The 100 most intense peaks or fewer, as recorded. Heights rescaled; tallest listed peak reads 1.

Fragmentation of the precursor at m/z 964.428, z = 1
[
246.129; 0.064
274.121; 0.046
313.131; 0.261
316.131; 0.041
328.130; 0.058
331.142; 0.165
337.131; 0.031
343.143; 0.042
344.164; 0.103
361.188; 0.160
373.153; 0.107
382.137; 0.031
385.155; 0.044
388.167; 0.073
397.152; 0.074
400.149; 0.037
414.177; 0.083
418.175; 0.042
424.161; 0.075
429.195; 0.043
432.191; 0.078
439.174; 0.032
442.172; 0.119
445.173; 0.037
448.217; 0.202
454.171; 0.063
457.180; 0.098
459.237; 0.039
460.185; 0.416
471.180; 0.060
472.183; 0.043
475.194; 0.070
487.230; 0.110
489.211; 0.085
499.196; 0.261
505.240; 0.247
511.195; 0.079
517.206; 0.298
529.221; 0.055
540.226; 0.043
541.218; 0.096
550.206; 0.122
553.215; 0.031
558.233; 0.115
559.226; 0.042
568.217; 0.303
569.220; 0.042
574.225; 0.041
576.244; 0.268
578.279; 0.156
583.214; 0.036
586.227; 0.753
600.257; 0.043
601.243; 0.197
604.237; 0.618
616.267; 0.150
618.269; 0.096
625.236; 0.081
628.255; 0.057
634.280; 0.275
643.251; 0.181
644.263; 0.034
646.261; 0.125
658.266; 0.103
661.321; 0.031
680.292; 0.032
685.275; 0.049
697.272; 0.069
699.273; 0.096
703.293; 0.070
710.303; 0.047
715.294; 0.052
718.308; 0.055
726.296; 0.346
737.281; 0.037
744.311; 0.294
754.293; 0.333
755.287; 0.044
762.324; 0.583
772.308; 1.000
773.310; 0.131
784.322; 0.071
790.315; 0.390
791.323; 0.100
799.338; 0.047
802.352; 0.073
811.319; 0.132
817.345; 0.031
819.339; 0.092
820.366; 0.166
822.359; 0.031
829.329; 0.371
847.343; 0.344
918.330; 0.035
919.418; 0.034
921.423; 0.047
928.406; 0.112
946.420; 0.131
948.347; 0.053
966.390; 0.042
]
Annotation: 361.188: y3 +WGV, 448.217: y4 +S, 505.240: y5 +G, 634.280: y6 +E, 820.366: y7 +W, 331.142: b3 +GSW, 460.185: b4 +E, 517.206: b5 +G, 604.237: b6 +S, 790.315: b7 +W, 847.343: b8 +G, 487.230: y5-H2O, 616.267: y6-H2O, 802.352: y7-H2O, 442.172: b4-H2O, 499.196: b5-H2O, 586.227: b6-H2O, 772.308: b7-H2O, 829.329: b8-H2O, 432.191: a4, 489.211: a5, 576.244: a6, 762.324: a7, 819.339: a8, 946.420: precursor-H2O, 246.129: internal SW-CO, 274.121: internal SW, 316.131: internal WE, 373.153: internal WEG, 388.167: internal GSWG, 773.310: b7-H2O 13C, 791.323: b7 13C
Peptide call: GSWEGSWGV, 0.99
Mods: none
Molecular formula: C44H57N11O14
Theoretical neutral mass: 963.4086 Da
Matched intensity: 58%
Bonds covered: 7 of 8
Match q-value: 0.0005
Neutral mass: 963.421 Da

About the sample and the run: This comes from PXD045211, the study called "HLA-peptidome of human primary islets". Taxonomy: Homo sapiens. Experimental condition: material: pancreatic islets; clinical group: non-diabetic donor; treatment: none (untreated); extract: HLA class I-bound peptides (W6/32 immunoprecipitation). No protease digestion was performed before the peptides were measured. Spectra from timsTOF SCP.